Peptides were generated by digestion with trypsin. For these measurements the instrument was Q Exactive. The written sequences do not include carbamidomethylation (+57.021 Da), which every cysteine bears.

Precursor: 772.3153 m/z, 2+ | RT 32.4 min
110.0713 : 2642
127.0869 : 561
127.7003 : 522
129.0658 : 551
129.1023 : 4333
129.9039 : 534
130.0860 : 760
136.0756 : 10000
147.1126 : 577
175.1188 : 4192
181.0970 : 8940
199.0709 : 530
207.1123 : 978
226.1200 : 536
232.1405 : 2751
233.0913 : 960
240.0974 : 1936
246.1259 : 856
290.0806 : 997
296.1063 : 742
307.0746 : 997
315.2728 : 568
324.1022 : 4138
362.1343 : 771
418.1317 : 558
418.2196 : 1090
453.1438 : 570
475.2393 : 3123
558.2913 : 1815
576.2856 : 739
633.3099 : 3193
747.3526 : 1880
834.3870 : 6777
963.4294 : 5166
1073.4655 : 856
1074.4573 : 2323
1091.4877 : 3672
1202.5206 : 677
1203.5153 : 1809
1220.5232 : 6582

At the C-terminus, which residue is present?
R (arginine).

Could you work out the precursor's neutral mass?
A neutral mass of 1542.616 Da follows from (m/z − 1.00728) × 2.

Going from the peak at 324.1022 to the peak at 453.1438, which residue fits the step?
Gap of 129.0416 observed, consistent with residue mass 129.0426 for glutamate (E).

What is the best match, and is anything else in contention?
YCEQESNGTGWGR
Confidence: confident, 99%

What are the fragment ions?
136.0756 = Imm-Y, 175.1188 = y1, 232.1405 = y2, 290.0806 = int. CE, 296.1063 = a2, 324.1022 = b2, 418.2196 = y3, 453.1438 = b3, 475.2393 = y4, 576.2856 = y5, 633.3099 = y6, 747.3526 = y7, 834.3870 = y8, 963.4294 = y9, 1074.4573 = y10-NH3, 1091.4877 = y10, 1202.5206 = y11-H2O, 1220.5232 = y11

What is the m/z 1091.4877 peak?
At m/z 1091.4877 the ion is y10, which denotes the last 10 residues (QESNGTGWGR), charge 1+.

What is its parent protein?
TROVE domain-containing protein (DPMN_110371, A0A9D4KCI8), residues 170 to 182.